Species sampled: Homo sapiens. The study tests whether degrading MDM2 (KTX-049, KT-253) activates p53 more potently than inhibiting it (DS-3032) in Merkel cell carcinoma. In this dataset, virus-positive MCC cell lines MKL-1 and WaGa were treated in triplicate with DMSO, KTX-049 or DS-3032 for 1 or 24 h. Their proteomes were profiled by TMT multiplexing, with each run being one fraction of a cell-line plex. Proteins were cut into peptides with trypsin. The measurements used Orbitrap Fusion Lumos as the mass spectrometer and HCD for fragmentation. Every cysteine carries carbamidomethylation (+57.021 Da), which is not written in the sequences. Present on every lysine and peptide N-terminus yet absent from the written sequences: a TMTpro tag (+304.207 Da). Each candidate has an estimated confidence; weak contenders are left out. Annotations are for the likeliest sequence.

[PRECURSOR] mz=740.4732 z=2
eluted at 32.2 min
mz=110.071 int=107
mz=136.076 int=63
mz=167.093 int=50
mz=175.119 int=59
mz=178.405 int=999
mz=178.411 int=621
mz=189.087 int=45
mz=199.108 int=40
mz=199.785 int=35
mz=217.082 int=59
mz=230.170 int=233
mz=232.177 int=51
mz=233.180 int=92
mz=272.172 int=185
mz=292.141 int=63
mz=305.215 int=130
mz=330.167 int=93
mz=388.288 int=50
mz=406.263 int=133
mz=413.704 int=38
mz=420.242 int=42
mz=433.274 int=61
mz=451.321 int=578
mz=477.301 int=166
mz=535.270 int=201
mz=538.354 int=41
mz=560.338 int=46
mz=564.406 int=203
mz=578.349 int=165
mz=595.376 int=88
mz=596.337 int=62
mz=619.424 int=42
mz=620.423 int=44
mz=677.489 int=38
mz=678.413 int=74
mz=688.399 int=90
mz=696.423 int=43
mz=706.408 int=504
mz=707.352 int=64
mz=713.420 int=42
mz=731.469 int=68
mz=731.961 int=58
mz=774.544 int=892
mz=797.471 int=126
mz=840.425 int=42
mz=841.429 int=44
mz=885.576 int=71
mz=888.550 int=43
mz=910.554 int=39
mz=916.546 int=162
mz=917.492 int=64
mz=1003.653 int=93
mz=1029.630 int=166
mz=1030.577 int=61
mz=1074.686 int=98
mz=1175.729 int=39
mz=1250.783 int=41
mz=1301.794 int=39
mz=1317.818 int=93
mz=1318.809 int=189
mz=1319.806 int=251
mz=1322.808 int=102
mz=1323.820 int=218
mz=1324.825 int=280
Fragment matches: 451.32 [y1 +K] | 564.41 [y2 +L] | 677.49 [y3 +L] | 774.54 [y4 +P] | 1003.65 [y6 +TQ] | 1074.69 [y7 +A] | 406.26 [b1 +T] | 477.30 [b2 +A] | 578.35 [b3 +T] | 706.41 [b4 +Q] | 916.55 [b6 +PL] | 1029.63 [b7 +L] | 885.58 [y5-NH3] | 560.34 [b3-H2O] | 688.40 [b4-H2O] | 678.41 [a4] | 888.55 [a6] | 731.47 [prec-H2O^2+] | 731.96 [prec-NH3^2+] | 305.22 [cleaved tag]
Assignment: TATQPLLK (high)
Elemental formula: C55[13C]14H120N12[15N]4O18 | Monoisotopic mass: 1478.9318 Da | Precursor error: +0.1 ppm | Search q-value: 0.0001 | Protein match: Solute carrier family 12 member 2 (SLC12A2, P55011) | Taxon: Homo sapiens | Residues the ladder does not order: none